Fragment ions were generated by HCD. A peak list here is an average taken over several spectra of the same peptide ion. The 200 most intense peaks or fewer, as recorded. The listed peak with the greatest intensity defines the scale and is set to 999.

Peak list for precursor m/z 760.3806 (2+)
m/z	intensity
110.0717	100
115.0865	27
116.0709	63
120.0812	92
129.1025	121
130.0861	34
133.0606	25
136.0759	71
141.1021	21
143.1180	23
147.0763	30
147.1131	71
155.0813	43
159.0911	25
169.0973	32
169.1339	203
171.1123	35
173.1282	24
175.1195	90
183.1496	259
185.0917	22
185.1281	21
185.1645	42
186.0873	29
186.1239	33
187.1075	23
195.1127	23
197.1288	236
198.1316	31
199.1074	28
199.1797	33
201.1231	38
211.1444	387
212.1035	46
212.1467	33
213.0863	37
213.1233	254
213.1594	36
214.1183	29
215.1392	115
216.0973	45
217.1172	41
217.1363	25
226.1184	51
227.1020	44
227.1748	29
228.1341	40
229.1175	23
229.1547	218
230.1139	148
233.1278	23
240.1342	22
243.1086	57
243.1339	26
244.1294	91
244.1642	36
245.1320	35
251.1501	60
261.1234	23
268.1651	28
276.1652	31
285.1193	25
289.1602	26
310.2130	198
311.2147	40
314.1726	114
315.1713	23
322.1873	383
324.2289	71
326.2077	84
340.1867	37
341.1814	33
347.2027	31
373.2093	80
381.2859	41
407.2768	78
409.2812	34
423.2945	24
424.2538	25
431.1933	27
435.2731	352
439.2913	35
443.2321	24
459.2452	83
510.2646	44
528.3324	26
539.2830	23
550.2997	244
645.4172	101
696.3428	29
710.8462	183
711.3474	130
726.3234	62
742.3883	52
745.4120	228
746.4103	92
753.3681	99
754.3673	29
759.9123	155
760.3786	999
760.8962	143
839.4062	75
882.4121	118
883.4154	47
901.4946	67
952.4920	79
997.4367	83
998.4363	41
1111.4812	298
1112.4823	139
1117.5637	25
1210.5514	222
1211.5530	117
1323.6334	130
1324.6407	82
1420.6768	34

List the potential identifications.
VPLVNDEGWYATR
How sure: 0.99

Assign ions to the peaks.
imm Y at 136.0759, imm W at 159.0911, a2 at 169.1339, y1 at 175.1195, b2 at 197.1288, b2 M+1 at 198.1316, y2 at 276.1652, b3 at 310.2130, b3 M+1 at 311.2147, y3 at 347.2027, a4 at 381.2859, b4 at 409.2812, internal PLVN at 424.2538, y4 at 510.2646, internal PLVND at 539.2830, y5 at 696.3428, y12++ at 710.8462, y12++ M+1 at 711.3474, y6 at 753.3681, y6 M+1 at 754.3673, parent++ at 760.3786, y7 at 882.4121, y7 M+1 at 883.4154, y8 at 997.4367, y8 M+1 at 998.4363, y9 at 1111.4812, y9 M+1 at 1112.4823, y10 at 1210.5514, y10 M+1 at 1211.5530, y11 at 1323.6334, y11 M+1 at 1324.6407, y12 at 1420.6768

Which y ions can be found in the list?
y1, y2, y3, y4, y5, y6, y7, y8, y9, y10, y11 and y12.

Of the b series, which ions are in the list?
b2, b3 and b4.

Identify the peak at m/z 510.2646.
The ion observed at m/z 510.2646 is y4. It represents the last 4 residues (YATR), charge 1+.